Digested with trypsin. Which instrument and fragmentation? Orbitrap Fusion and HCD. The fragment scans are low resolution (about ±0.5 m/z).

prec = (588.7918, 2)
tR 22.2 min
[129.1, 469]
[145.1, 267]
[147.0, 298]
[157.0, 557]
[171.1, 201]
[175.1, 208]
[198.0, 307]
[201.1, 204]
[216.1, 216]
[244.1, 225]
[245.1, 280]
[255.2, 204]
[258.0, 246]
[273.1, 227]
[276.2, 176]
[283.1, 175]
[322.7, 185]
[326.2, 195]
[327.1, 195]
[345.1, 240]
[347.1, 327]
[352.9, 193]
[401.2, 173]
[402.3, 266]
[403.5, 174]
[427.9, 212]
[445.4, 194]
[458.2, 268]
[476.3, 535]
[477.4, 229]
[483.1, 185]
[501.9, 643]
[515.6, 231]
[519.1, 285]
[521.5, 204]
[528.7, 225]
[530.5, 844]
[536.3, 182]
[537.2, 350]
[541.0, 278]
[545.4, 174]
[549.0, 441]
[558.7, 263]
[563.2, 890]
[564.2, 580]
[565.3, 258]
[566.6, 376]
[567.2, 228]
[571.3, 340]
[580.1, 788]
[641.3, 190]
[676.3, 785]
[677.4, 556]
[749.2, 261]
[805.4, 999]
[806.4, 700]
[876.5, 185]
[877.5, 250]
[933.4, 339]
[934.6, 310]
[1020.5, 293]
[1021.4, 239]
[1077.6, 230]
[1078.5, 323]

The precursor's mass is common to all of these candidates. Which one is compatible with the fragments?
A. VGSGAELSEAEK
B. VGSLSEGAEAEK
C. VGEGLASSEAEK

A, VGSGAELSEAEK.

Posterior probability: 0.99
Identified fragments:
| m/z | ion |
|---|---|
| 147.0 | y(1) |
| 276.2 | y(2) |
| 347.1 | y(3) |
| 476.3 | y(4) |
| 563.2 | y(5) |
| 676.3 | y(6) |
| 805.4 | y(7) |
| 876.5 | y(8) |
| 933.4 | y(9) |
| 1020.5 | y(10) |
| 1077.6 | y(11) |
| 157.0 | b(2) |
| 244.1 | b(3) |
| 283.1 | b(4)-H2O |
| 483.1 | b(6)-H2O |
| 216.1 | a(3) |
| 273.1 | a(4) |
| 129.1 | a(2) or y(1)-H2O |
| 458.2 | y(4)-H2O or y(9)-H2O++ |
| 580.1 | prec-H2O++ |
| 477.4 | y(4) isotope |
| 1021.4 | y(10) isotope |